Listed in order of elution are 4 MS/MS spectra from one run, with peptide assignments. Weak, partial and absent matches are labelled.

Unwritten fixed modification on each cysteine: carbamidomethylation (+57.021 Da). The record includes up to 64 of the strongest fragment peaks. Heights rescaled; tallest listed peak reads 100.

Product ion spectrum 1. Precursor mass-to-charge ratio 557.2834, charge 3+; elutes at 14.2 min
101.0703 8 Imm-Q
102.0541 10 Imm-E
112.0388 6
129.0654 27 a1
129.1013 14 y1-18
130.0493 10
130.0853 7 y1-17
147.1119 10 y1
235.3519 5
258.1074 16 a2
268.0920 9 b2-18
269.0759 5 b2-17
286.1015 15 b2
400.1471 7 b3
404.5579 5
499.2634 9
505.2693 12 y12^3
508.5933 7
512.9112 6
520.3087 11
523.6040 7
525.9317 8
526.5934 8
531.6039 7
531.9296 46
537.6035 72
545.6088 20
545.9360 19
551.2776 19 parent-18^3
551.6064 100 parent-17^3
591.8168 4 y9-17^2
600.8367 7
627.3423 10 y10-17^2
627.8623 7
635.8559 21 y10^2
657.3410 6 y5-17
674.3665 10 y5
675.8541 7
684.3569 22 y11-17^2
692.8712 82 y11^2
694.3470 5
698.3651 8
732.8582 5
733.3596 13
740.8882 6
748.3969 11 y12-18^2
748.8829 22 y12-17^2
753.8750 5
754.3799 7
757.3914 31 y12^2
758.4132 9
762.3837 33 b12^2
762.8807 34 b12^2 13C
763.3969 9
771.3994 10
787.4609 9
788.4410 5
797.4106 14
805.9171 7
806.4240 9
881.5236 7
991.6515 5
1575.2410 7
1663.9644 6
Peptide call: (+42.01)-NENARQQLERQNK [high, 90%]
Mods: acetylation on the N-terminus | Elemental formula: C66H112N26O25 | Monoisotopic mass: 1668.8292 Da

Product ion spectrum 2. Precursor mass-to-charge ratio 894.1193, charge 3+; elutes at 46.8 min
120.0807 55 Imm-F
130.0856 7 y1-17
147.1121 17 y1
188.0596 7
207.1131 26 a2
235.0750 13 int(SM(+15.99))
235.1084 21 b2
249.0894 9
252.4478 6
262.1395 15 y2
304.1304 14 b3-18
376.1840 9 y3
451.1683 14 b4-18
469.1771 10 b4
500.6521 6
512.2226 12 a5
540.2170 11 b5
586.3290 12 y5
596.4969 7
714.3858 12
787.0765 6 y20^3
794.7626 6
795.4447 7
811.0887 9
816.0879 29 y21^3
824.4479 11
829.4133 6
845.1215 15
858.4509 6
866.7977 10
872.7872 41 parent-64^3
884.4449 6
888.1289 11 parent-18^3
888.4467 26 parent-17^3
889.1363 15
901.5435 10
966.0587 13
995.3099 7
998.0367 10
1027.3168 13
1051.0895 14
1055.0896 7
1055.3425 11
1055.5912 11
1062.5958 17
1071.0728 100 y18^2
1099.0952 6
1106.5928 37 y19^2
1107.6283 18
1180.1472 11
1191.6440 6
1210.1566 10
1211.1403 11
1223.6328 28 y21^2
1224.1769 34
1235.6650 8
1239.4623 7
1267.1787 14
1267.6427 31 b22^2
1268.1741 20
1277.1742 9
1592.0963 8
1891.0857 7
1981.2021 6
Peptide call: FSSM(+15.99)APDLDRLNELGYRLPLNDK [high, 90%]
Mods: oxidation on M4 | Elemental formula: C117H186N32O38S | Monoisotopic mass: 2679.3327 Da

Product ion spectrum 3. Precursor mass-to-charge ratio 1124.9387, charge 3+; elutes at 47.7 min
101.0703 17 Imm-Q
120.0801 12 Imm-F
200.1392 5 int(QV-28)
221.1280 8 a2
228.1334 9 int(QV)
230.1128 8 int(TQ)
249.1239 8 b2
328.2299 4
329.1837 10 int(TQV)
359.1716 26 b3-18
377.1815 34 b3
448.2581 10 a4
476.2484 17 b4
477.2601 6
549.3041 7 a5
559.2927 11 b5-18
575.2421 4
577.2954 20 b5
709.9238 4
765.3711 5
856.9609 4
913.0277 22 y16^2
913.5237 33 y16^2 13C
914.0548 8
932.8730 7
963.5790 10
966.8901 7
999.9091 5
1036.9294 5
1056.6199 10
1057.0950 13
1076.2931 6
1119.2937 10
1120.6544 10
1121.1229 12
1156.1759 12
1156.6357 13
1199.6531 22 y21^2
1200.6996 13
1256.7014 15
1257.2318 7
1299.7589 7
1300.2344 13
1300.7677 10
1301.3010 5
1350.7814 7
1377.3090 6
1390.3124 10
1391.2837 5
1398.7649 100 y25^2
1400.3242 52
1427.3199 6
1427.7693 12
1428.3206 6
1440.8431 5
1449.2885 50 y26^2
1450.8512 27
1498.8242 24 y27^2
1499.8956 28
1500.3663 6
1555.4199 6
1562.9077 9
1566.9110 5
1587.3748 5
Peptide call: FTQVTPTSLSAQWTPPNVQLTGYRVRVTPK [low, 60%]

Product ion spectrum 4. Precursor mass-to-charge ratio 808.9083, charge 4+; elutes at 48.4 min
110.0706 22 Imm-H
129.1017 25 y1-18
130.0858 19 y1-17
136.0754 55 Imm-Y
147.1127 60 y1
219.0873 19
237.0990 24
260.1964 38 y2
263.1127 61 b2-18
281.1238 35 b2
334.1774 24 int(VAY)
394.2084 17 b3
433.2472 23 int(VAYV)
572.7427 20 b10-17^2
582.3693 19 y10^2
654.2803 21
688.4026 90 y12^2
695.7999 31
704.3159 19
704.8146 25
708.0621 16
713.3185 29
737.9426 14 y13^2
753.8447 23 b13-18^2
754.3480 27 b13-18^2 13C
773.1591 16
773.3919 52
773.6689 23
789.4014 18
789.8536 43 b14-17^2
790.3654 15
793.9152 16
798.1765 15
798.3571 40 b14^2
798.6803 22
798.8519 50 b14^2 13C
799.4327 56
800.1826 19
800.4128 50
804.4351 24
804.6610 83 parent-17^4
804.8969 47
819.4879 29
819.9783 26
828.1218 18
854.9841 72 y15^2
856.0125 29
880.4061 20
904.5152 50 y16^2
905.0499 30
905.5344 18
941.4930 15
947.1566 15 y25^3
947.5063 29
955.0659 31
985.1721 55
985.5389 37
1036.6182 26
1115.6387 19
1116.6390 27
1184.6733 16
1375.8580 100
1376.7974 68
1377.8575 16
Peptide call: (+42.01)-THIQDNHDGTYTVAYVPDVTGRYTILIK [high, 90%]
Mods: acetylation on the N-terminus | Elemental formula: C145H222N38O46 | Monoisotopic mass: 3231.6200 Da

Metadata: Species sampled: Homo sapiens. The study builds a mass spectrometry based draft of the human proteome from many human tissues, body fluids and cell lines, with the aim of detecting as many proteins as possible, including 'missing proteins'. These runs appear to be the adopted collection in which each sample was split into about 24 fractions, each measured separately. The digesting enzyme was trypsin. Peptide fragmentation: HCD.